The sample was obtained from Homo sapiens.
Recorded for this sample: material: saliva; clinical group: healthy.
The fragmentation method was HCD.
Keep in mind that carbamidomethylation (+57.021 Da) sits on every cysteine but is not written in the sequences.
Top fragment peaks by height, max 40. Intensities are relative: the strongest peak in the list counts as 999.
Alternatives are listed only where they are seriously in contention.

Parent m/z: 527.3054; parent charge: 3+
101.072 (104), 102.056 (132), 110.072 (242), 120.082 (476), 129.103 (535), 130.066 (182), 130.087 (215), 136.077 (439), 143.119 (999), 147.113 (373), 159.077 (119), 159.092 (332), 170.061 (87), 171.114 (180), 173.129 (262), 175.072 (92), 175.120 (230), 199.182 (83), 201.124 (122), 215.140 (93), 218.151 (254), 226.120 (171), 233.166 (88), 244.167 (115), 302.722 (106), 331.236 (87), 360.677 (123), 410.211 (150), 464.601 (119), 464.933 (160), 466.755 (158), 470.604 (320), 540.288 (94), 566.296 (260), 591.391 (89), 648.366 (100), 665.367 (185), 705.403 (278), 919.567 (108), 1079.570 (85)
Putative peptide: GIPQQHTQVLFIAK
How sure: 0.90
Mods: none
Formula: C73H118N20O19
Precursor error: +3.9 ppm
Explained intensity: 56%
Bonds covered: 6 of 13
Source protein: Cell adhesion molecule CEACAM5 (CEACAM5, P06731)
Position in protein: 631-644
Species: Homo sapiens
Peak identities: imm Q (101.072) | imm H (110.072) | imm F (120.082) | y(1)-18 (129.103) | y(1)-17 (130.087) | a(2) (143.119) | y(1) (147.113) | b(2) (171.114) | y(2)-17 (201.124) | y(2) (218.151) | internal PQ (226.120) | y(3) (331.236) | y(12)^3 (470.604) | y(5) (591.391) | y(11)-17^2 (648.366) | y(12)^2 (705.403) | y(8) (919.567)